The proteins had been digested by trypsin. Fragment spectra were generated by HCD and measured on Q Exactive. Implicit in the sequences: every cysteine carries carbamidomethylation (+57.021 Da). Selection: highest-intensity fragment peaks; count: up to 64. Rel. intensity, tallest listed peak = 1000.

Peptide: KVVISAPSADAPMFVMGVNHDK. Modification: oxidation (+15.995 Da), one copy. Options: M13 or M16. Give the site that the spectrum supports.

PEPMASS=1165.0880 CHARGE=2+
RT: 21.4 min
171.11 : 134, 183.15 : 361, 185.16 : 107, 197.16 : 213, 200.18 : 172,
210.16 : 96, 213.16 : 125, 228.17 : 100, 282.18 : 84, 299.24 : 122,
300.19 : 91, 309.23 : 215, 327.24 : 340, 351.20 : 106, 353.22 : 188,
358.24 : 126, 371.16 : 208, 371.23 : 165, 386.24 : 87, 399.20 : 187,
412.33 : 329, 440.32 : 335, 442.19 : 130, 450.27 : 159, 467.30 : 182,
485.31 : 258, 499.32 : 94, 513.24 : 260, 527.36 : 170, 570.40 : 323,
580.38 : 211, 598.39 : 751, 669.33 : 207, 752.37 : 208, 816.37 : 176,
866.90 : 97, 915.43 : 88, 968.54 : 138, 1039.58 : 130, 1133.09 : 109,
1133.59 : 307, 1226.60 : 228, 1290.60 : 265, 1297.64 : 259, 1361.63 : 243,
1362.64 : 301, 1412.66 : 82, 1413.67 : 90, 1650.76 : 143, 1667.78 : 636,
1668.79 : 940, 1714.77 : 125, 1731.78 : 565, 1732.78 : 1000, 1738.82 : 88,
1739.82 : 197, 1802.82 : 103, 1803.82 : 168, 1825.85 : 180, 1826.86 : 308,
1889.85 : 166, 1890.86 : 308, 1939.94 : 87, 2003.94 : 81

Compatible with y7 at 816.37 and y8 at 915.43: M16. Not compatible: M13. M16 is the modified position, so the peptide reads KVVISAPSADAPMFVM[Oxidation]GVNHDK.

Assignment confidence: firm, 99%
Matched peaks: 200.18 -> a2 | 210.16 -> b2-H2O | 228.17 -> b2 | 282.18 -> int VIS-H2O | 299.24 -> a3 | 300.19 -> int VIS | 309.23 -> b3-H2O | 327.24 -> b3 | 371.16 -> int PSAD | 371.23 -> int VISA | 399.20 -> y3 | 412.33 -> a4 | 440.32 -> b4 | 442.19 -> int PSADA | 513.24 -> y4 | 527.36 -> b5 | 570.40 -> a6 | 580.38 -> b6-H2O | 598.39 -> b6 | 669.33 -> y6 | 752.37 -> y7-CH4SO | 816.37 -> y7 | 915.43 -> y8 | 968.54 -> b10 | 1039.58 -> b11 | 1133.09 -> precursor-CH4SO²⁺ | 1226.60 -> y11-CH4SO | 1290.60 -> y11 | 1297.64 -> y12-CH4SO | 1361.63 -> y12 | 1362.64 -> y12 M+1 | 1412.66 -> y13-CH4SO | 1413.67 -> y13-CH4SO M+1 | 1667.78 -> y16-CH4SO | 1668.79 -> y16-CH4SO M+1 | 1714.77 -> y16-NH3 | 1731.78 -> y16 | 1732.78 -> y16 M+1 | 1738.82 -> y17-CH4SO | 1802.82 -> y17 | 1803.82 -> y17 M+1 | 1825.85 -> y18-CH4SO | 1826.86 -> y18-CH4SO M+1 | 1889.85 -> y18 | 1890.86 -> y18 M+1